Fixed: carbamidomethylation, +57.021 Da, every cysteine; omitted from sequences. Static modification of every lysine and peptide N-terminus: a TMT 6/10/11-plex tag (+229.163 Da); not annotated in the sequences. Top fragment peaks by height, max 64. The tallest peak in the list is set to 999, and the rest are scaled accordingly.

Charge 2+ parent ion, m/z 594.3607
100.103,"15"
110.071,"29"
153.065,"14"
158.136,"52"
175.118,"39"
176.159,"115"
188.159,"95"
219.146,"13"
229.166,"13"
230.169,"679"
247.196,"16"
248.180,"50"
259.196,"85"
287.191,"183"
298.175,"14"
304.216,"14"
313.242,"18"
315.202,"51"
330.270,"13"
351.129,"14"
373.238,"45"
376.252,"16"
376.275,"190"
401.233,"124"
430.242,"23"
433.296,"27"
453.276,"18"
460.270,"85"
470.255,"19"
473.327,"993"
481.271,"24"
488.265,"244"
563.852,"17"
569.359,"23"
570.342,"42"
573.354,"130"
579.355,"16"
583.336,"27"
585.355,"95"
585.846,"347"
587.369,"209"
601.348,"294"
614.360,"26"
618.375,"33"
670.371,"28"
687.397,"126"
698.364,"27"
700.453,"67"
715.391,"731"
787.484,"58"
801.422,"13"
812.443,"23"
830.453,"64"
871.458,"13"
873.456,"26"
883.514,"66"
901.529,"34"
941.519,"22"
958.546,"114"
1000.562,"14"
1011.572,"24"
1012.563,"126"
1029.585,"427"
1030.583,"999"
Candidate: GNSLNPK
Posterior probability: 0.50
Also possible: GNSINPK (0.50)
Mass alone cannot separate the I and L versions.
Measured neutral mass: 1186.707 Da
Fragment assignments under the best match: 376.28 = y1, 473.33 = y2, 587.37 = y3, 700.45 = y4, 787.48 = y5, 901.53 = y6, 287.19 = b1, 401.23 = b2, 488.27 = b3, 601.35 = b4, 715.39 = b5, 812.44 = b6, 569.36 = y3-H2O, 570.34 = y3-NH3, 883.51 = y6-H2O, 470.26 = b3-H2O, 583.34 = b4-H2O, 698.36 = b5-NH3, 259.20 = a1, 373.24 = a2, 460.27 = a3, 573.35 = a4, 687.40 = a5, 585.36 = prec-H2O^2, 585.85 = prec-NH3^2, 230.17 = whole tag

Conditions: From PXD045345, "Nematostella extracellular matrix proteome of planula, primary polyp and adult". The sample derives from Nematostella vectensis. Conditions of this sample: material: decellularized mesoglea (extracellular matrix). Peptides were generated by digestion with trypsin. Spectrometer: Q Exactive.